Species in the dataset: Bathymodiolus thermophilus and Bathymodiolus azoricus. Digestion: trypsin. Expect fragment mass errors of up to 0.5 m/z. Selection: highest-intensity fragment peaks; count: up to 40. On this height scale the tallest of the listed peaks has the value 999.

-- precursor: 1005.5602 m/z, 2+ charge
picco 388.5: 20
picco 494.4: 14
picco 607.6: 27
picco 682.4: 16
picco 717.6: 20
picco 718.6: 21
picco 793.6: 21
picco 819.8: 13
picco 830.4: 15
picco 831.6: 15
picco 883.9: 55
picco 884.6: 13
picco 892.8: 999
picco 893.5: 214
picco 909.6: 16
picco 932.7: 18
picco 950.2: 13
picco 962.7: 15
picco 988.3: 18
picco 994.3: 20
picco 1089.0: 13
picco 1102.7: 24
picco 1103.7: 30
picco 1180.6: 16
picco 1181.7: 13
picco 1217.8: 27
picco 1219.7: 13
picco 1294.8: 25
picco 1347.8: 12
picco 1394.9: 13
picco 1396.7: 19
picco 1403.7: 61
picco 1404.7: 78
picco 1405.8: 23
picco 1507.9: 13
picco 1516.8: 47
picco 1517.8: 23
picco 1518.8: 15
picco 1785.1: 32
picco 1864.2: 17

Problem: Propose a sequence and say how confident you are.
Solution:
  ILPGIIGEDSGQLTLDQLK [99%]

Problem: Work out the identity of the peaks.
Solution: 388.5 is y_3 | 717.6 is y_6 | 1102.7 is y_10 | 1217.8 is y_11 | 1403.7 is y_13 | 1516.8 is y_14 | 892.8 is y_17++ | 607.6 is b_6 | 793.6 is b_8 | 1394.9 is b_14 | 1507.9 is b_15 | 1864.2 is b_18 | 1517.8 is y_14 iso1

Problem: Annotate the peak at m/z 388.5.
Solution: For m/z 388.5, the assignment is y_3: the last 3 residues (QLK), charge 1+.

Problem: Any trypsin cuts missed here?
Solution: No.

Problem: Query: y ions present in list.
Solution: y3, y6, y10, y11, y13, y14 and y17.

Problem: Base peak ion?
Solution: m/z 892.8 corresponds to y_17++, i.e. the last 17 residues (PGIIGEDSGQLTLDQLK), charge 2+.